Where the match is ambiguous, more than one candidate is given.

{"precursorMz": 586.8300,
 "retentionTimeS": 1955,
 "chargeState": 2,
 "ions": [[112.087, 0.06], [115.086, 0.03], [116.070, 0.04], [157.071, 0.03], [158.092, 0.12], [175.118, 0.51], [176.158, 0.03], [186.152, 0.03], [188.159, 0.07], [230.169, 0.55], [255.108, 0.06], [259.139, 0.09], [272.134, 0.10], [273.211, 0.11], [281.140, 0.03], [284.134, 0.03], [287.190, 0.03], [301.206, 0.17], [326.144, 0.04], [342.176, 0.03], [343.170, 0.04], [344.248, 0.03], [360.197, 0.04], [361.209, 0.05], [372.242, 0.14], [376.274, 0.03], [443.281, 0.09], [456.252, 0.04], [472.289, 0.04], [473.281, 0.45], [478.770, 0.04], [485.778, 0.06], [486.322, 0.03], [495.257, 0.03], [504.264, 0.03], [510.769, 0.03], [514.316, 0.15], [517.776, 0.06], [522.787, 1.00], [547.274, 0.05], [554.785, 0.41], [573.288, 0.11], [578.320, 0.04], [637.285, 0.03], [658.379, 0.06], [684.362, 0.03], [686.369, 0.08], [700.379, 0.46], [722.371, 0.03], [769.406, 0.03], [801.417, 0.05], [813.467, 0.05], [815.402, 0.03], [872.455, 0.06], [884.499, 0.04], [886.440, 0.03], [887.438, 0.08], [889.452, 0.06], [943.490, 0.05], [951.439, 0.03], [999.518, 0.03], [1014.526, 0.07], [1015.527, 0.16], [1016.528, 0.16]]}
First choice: (tmt)-AAAAADLANR
Confidence: 99%
Other contenders: none
Modifications: a TMT 6/10/11-plex tag on the N-terminus | Monoisotopic mass: 1171.6512 Da | Mass error: -4.9 ppm | Bond coverage: 8 of 9 | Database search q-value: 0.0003 | Protein match: ATP-dependent clpX-like chaperone, mitochondrial (Clpx, Q9JHS4) | Observed mass: 1171.645 Da | Stretches of unproven order: A5-D6
Peak identities: 112.087 = imm. R-NH3, 158.092 = y1-NH3, 175.118 = y1, 230.169 = intact tag, 272.134 = y2-NH3, 273.211 = a1, 301.206 = b1, 343.170 = y3-NH3, 344.248 = a2, 360.197 = y3, 372.242 = b2, 443.281 = b3, 456.252 = y4-NH3, 473.281 = y4, 486.322 = a4, 514.316 = b4, 578.320 = parent-NH3²⁺, 700.379 = b6, 801.417 = y8, 813.467 = b7, 872.455 = y9, 884.499 = b8

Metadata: Material from Mus musculus was analysed. Enzyme used for proteolysis: trypsin. Fragmentation was carried out by HCD, with Q Exactive Plus as the instrument.